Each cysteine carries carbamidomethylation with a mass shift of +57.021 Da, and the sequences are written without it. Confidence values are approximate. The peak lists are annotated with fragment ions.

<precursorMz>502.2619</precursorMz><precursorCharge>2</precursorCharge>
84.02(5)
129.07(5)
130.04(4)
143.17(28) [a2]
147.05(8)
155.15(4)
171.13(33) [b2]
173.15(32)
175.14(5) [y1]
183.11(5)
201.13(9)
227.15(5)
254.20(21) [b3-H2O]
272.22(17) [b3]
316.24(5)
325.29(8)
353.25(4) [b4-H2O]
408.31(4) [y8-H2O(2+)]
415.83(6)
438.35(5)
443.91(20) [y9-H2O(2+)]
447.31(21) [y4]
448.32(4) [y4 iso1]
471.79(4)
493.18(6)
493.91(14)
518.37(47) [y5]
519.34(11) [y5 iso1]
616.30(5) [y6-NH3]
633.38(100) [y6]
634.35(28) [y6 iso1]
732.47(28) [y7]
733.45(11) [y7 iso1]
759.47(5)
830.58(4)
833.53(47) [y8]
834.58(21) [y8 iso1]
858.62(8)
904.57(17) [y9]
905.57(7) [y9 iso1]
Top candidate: VATVDAGTNR
Est. probability: 0.99
Lower-ranked matches: none
Modifications: none
Calculated mass: 1002.5094 Da
Intensity explained: 77%
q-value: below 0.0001
Species: Toxoplasma gondii
Residues whose order the peaks leave open: G7-N9

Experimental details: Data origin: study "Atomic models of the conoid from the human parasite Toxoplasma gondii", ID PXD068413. Sample origin: Toxoplasma gondii. Enzyme used for proteolysis: trypsin. For these measurements the instrument was Orbitrap Eclipse. Fragment masses are of low resolution, good to about 0.5 m/z.